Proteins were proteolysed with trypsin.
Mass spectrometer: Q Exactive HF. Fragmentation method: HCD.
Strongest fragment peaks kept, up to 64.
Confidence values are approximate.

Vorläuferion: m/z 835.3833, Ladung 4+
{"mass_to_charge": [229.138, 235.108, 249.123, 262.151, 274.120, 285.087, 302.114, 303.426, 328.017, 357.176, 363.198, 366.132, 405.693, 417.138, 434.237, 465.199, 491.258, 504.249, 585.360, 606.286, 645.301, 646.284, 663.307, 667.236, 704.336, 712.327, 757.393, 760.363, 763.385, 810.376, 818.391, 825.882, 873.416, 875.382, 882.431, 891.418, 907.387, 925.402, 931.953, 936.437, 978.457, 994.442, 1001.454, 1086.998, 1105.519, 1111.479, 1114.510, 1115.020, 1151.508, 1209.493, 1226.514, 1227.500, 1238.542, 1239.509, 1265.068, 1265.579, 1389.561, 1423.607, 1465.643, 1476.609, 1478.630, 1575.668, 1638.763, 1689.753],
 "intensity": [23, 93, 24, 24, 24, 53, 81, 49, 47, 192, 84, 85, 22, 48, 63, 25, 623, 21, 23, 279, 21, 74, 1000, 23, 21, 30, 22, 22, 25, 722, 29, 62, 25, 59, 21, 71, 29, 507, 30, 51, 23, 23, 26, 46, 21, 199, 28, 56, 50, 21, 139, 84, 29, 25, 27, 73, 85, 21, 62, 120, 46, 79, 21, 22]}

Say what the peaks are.
262.151 y2 +SR | 363.198 y3 +T | 434.237 y4 +A | 491.258 y5 +G | 606.286 y6 +D | 663.307 y7 +G | 810.376 y8 +F | 405.693 y8++ | 925.402 y9 +D | 1111.479 y10 +W | 1226.514 y11 +D | 1389.561 y12 +Y | 1476.609 y13 +S | 1575.668 y14 +V | 357.176 b3 +NIE | 504.249 b4 +F | 891.418 b8 | 978.457 b9 +S | 1465.643 b13 | 825.882 b15++ +GK | 882.431 b16++ +I | 931.953 b17++ +V | 1114.510 b20++ +SYD | 1265.068 b22++ +WD | 645.301 y7-H2O | 646.284 y7-NH3 | 907.387 y9-H2O | 1209.493 y11-NH3 | 873.416 b8-H2O | 1105.519 b20-H2O++ | 235.108 int FS | 274.120 int DW-CO | 302.114 int DW | 366.132 int SYD | 417.138 int DWD | 465.199 int VSYD | 1115.020 b20++ M+1 | 1265.579 b22++ M+1

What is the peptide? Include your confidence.
NIEFSGKDSKDEDGKIVSYDWDFGDGATSR
Assignment confidence: confident

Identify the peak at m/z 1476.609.
m/z 1476.609 = y13; the last 13 residues (SYDWDFGDGATSR), charge 1+.

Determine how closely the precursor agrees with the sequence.
Using the theoretical m/z of 835.3826, one obtains an error of +0.9 ppm.

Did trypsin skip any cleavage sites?
Cleavage did not occur after K7, K10 and K15; the total is 3.

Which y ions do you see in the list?
y2, y3, y4, y5, y6, y7, y8, y9, y10, y11, y12, y13 and y14.